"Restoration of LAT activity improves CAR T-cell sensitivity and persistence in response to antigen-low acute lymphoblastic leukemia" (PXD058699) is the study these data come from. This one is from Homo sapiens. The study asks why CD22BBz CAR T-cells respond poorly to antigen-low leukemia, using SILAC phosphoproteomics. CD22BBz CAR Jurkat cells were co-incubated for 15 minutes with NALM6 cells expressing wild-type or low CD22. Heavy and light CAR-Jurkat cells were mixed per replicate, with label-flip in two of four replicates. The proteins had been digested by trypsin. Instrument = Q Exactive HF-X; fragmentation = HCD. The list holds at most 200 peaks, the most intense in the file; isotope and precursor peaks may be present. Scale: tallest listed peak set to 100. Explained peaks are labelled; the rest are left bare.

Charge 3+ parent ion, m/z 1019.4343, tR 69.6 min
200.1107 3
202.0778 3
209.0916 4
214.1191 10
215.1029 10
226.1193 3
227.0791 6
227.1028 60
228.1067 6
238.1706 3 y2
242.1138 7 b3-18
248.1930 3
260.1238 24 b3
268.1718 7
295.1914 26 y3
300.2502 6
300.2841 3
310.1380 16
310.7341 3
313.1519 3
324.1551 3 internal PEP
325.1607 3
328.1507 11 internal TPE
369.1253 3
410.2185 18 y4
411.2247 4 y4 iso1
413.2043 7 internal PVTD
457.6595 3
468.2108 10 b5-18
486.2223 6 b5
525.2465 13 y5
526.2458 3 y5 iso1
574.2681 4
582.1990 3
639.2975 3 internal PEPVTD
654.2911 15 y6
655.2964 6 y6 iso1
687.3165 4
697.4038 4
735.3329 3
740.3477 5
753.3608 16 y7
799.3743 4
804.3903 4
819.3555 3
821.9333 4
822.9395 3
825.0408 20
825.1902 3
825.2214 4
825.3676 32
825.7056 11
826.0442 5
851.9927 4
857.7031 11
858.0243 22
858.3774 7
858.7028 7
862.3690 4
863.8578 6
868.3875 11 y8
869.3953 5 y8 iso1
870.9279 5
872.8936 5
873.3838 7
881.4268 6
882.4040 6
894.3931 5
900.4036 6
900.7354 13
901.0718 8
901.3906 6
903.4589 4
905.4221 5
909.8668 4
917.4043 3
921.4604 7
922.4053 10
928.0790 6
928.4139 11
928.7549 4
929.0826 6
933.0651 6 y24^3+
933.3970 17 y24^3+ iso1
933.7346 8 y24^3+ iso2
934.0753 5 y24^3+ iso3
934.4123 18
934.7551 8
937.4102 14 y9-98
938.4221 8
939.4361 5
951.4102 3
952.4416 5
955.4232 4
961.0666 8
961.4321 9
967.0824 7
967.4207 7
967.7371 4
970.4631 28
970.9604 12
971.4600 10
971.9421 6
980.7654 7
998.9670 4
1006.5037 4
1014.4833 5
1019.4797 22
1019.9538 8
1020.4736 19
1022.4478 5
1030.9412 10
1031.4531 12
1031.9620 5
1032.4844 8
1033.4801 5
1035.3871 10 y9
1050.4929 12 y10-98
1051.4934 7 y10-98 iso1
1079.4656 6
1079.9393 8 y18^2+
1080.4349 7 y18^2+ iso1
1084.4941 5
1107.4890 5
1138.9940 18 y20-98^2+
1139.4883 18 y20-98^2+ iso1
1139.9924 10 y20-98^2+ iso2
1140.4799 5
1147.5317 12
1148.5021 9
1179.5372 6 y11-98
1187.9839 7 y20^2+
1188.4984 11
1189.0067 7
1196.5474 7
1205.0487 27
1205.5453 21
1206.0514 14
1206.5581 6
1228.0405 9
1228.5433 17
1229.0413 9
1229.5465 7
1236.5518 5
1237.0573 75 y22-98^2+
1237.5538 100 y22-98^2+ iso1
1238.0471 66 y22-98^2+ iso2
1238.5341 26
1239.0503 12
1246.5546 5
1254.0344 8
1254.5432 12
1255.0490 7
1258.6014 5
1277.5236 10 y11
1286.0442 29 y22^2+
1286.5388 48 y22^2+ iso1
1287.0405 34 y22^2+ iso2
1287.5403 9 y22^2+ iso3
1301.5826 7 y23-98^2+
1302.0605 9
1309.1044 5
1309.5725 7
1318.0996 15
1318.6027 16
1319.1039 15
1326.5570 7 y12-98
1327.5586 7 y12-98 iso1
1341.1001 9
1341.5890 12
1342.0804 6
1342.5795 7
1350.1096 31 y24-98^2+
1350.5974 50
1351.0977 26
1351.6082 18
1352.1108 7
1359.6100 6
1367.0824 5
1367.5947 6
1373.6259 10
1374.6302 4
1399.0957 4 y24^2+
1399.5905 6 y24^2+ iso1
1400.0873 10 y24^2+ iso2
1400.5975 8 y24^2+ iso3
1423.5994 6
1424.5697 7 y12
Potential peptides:
1. SATPEPVTDNR(+6)DVEDM(ox)ELS(ph)DVEDDGSK(+4) | confident
PTMs: a heavy SILAC label on R11, oxidation on M16, phosphorylation on S19 and a SILAC label on K27 | Chemical formula: C112[13C]6H185[2H]4N32O58PS | Cleavages seen: 14 of 26 | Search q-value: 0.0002 | Source protein: Regulation of nuclear pre-mRNA domain-containing protein 2 (RPRD2, Q5VT52)